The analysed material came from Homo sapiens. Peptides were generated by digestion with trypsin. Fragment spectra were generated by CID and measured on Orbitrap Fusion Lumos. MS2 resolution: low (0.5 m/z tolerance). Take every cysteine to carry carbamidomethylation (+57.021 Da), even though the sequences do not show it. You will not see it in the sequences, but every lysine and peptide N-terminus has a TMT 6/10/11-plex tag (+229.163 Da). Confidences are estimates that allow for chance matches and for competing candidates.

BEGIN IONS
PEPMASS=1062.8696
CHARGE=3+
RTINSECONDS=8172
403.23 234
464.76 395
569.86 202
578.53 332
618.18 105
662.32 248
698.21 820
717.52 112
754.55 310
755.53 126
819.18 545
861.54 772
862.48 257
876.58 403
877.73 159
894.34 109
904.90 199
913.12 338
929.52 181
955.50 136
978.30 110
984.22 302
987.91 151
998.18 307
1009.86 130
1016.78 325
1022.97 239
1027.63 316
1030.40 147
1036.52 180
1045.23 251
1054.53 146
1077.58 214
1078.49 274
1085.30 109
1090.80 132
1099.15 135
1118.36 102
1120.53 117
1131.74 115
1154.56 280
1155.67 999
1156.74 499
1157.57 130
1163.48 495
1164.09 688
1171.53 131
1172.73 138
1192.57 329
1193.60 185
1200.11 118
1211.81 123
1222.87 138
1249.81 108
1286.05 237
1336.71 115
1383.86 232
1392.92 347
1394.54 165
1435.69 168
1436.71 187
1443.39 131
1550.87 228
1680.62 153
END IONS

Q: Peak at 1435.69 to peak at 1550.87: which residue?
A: Delta = 115.18; match: aspartate (D) (residue mass 115.03).

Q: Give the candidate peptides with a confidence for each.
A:
* IYGHLDVQPAALEDGWDSEPFTLVER (confidence 99%)

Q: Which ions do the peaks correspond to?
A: y3 at 403.23; y7 at 861.54; y9 at 1077.58; y10 at 1192.57; y12 at 1435.69; y13 at 1550.87; y18++ at 1016.78; b6++ at 464.76; b7 at 1027.63; b8 at 1155.67; b8++ at 578.53; b10++ at 662.32; b11++ at 698.21; b12++ at 754.55; b13++ at 819.18; b14++ at 876.58; b15++ at 904.90; b16++ at 998.18; b18++ at 1099.15; b19++ at 1163.48; b21++ at 1286.05; b23++ at 1392.92; b19-H2O++ at 1154.56; b23-H2O++ at 1383.86; y7 13C at 862.48; b8 13C at 1156.74; y10 13C at 1193.60; y12 13C at 1436.71

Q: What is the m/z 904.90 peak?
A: m/z 904.90 = b15++; the first 15 residues (IYGHLDVQPAALEDG), charge 2+.